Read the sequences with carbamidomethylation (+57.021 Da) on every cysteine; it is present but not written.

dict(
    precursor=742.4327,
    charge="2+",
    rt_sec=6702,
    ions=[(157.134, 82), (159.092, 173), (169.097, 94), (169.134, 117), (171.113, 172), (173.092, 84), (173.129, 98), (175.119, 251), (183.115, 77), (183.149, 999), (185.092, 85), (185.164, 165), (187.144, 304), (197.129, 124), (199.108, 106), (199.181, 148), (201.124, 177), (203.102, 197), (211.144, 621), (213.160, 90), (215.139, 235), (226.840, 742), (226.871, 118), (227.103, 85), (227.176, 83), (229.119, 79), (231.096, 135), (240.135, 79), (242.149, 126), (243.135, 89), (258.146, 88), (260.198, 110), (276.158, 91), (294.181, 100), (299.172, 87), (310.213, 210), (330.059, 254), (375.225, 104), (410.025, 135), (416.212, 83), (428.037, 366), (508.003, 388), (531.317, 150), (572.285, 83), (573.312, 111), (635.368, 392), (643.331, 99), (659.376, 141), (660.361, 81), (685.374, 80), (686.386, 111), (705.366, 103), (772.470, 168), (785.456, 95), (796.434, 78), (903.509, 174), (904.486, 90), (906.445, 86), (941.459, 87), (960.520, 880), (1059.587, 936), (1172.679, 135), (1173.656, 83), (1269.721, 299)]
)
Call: ITPIVGMLQGVVEK (prob. 99%)
Theoretical neutral mass: 1482.8480 Da
Mass error: +1.9 ppm
Explained intensity: 37%
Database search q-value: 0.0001
Organism: Escherichia coli
Measured neutral mass: 1482.851 Da
Fragment matches: 187.144 = a2, 197.129 = b2-H2O, 215.139 = b2, 258.146 = y2-H2O, 276.158 = y2, 294.181 = b3-H2O, 299.172 = internal LQG, 310.213 = internal PIV, 375.225 = y3, 531.317 = y5, 635.368 = y12^2+, 659.376 = y6, 772.470 = y7, 903.509 = y8, 960.520 = y9, 1059.587 = y10, 1172.679 = y11, 1269.721 = y12

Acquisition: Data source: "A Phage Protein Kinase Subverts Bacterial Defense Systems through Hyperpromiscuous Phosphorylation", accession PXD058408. The sample comes from Escherichia coli. Recorded for this sample: material: cells. Proteolysis: trypsin. For these spectra the fragmentation method was HCD.